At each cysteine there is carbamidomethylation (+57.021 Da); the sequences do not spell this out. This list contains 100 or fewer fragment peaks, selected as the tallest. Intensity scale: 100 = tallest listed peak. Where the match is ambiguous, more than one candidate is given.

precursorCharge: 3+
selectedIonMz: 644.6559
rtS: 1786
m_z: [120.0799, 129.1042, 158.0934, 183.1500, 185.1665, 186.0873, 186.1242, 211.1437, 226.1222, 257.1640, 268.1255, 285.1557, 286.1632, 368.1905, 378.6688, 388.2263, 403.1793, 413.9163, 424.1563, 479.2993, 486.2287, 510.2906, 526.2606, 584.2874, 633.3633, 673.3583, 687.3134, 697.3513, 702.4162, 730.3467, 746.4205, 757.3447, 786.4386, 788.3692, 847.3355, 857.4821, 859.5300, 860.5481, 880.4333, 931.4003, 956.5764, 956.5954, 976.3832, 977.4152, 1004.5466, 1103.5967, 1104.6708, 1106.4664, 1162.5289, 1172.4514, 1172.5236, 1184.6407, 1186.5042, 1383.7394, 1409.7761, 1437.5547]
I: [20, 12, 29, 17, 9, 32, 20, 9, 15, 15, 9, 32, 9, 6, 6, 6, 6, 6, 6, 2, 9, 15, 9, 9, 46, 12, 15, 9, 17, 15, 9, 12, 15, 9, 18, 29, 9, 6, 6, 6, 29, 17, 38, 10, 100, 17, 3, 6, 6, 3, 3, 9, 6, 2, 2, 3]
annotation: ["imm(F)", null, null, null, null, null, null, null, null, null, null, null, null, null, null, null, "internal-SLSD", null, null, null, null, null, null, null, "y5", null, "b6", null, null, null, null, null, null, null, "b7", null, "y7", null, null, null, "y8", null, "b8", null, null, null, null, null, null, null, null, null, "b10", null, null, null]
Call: FHSLSDCEPIIPLFEK (90%)
Modifications: only the fixed ones
Elemental formula: C89H134N20O26S
Mass error: -2.1 ppm
Looks chimeric with: NAVFALYSIYK/2 at m/z 644.85, with 186.0873 b2 | 285.1557 b3 | 510.2906 y4 | 673.3583 y5 | 786.4386 y6 | 857.4821 y7 | 1004.5466 y8

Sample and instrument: Experimental condition: organism: Schwanniomyces etchellsii; strain: CECT 11406; material: yeast cells. For digestion, trypsin was used. Instrument: TripleTOF 6600+.